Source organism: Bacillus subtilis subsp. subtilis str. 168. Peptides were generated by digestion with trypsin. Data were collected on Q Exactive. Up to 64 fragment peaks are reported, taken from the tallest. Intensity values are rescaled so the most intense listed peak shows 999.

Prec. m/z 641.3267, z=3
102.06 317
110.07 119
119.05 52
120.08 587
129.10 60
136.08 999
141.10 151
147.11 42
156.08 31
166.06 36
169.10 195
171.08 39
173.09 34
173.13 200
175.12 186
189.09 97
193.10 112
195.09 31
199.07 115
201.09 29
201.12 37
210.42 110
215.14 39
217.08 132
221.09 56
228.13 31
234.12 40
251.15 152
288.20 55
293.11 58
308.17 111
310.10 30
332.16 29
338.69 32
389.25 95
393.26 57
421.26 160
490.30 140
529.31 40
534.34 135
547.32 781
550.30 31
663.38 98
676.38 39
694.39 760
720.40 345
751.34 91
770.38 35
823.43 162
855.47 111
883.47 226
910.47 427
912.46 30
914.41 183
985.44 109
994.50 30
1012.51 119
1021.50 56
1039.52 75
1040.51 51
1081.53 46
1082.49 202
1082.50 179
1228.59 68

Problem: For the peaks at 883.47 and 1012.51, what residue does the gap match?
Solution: The residue mass of glutamate (E) is 129.04, which matches the gap of 129.04.

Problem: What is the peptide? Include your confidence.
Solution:
  LHGLLEGYESEFGTTIR (confidence 99%)

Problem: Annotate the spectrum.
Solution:
  102.06 imm. E
  110.07 imm. H
  120.08 imm. F
  136.08 imm. Y
  175.12 y1
  189.09 ES-CO internal
  193.10 GY-CO internal
  195.09 HG internal
  199.07 ES-H2O internal
  215.14 TI internal
  217.08 ES internal
  221.09 GY internal
  251.15 b2
  288.20 y2
  293.11 YE internal
  308.17 b3
  338.69 y6-H2O++
  389.25 y3
  393.26 a4
  421.26 b4
  490.30 y4
  529.31 y5-H2O
  534.34 b5
  547.32 y5
  663.38 b6
  676.38 y6-H2O
  694.39 y6
  720.40 b7
  823.43 y7
  855.47 a8
  883.47 b8
  910.47 y8
  994.50 b9-H2O
  1012.51 b9
  1021.50 y9-H2O
  1081.53 b10-H2O
  1228.59 b11